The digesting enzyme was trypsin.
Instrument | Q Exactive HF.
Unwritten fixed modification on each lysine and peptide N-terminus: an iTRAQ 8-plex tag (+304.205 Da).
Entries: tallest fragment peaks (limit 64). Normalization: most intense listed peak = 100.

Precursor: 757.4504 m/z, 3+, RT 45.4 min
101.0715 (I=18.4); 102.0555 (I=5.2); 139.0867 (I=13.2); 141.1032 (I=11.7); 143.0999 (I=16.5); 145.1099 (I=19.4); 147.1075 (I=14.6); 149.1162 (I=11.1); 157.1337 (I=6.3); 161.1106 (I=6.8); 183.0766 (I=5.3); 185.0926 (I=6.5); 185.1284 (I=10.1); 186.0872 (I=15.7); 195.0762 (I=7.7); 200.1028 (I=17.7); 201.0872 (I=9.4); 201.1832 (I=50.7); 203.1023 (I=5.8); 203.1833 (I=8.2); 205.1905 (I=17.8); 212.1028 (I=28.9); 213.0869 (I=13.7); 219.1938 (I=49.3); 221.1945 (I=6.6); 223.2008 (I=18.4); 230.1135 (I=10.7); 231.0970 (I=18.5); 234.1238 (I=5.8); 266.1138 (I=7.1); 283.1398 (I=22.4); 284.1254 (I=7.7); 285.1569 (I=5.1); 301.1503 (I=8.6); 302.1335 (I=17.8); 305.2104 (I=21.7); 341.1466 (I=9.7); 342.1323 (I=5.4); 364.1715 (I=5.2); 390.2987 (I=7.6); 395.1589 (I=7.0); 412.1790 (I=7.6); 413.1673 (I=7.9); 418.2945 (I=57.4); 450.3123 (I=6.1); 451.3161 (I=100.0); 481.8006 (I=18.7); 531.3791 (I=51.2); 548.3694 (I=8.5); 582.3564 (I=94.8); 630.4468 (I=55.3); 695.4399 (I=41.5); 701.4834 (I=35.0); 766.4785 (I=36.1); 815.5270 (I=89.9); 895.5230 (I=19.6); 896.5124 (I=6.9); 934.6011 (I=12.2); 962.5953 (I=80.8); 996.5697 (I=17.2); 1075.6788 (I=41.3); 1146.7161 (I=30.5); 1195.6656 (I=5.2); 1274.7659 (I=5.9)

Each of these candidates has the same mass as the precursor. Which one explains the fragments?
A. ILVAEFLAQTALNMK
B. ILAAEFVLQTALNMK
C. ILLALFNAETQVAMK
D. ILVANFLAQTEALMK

ILVANFLAQTEALMK, choice D. b and y ions matched to peaks: 6 for A, 4 for B, 4 for C and 16 for D.

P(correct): 99%
Interpreted peaks:
451.3161	y1
582.3564	y2
695.4399	y3
766.4785	y4
895.5230	y5
996.5697	y6
1195.6656	y8
418.2945	b1
531.3791	b2
630.4468	b3
701.4834	b4
815.5270	b5
962.5953	b6
1075.6788	b7
1146.7161	b8
1274.7659	b9
390.2987	a1
934.6011	a6
157.1337	internal LA-CO
183.0766	internal EA-H2O
185.1284	internal LA
186.0872	internal AN
200.1028	internal AQ
201.0872	internal EA
203.1023	internal TE-CO
212.1028	internal QT-H2O
213.0869	internal TE-H2O
230.1135	internal QT
231.0970	internal TE
283.1398	internal AQT-H2O
284.1254	internal TEA-H2O
285.1569	internal VAN
301.1503	internal AQT
302.1335	internal TEA
101.0715	imm. Q
102.0555	imm. E
305.2104	tag ion